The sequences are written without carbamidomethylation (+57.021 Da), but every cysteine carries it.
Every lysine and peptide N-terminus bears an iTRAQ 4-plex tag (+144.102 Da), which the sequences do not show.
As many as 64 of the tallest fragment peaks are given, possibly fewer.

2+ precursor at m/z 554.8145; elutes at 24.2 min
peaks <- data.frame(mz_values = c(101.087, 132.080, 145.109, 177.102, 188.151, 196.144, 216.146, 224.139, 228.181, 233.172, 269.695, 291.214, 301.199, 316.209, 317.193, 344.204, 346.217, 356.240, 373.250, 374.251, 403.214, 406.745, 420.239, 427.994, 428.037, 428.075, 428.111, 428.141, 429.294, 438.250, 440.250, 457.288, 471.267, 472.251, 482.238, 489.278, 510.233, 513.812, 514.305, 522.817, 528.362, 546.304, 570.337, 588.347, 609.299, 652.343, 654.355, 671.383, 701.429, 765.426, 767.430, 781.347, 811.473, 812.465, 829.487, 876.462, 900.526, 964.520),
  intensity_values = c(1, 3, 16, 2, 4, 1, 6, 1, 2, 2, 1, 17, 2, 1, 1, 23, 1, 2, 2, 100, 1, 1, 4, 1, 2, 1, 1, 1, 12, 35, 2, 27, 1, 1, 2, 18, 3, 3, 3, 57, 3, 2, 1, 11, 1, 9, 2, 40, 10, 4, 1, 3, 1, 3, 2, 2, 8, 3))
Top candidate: AQLVDM(ox)K (firm)
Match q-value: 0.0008; Protein: Fibrinogen alpha chain (FGA, P02671); Species: Homo sapiens; Observed mass: 1107.614 Da
Ions assigned:
m/z 374.251: y2-CH4SO
m/z 522.817: precursor-CH4SO(2+)
m/z 671.383: b5
m/z 438.250: y2
m/z 457.288: b3
m/z 344.204: b2
m/z 489.278: y3-CH4SO
m/z 291.214: y1
m/z 145.109: intact tag
m/z 429.294: a3
m/z 588.347: y4-CH4SO
m/z 701.429: y5-CH4SO
m/z 652.343: y4
m/z 216.146: b1
m/z 765.426: y5
m/z 188.151: a1
m/z 420.239: y2-H2O
m/z 654.355: b5-NH3
m/z 829.487: y6-CH4SO
m/z 546.304: precursor-NH3(2+)
m/z 876.462: y6-NH3
m/z 316.209: a2

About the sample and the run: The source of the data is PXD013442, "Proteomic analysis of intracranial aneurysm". Sample species: Homo sapiens. Digestion of the proteins employed trypsin. Instrument: LTQ Orbitrap; fragmentation: HCD.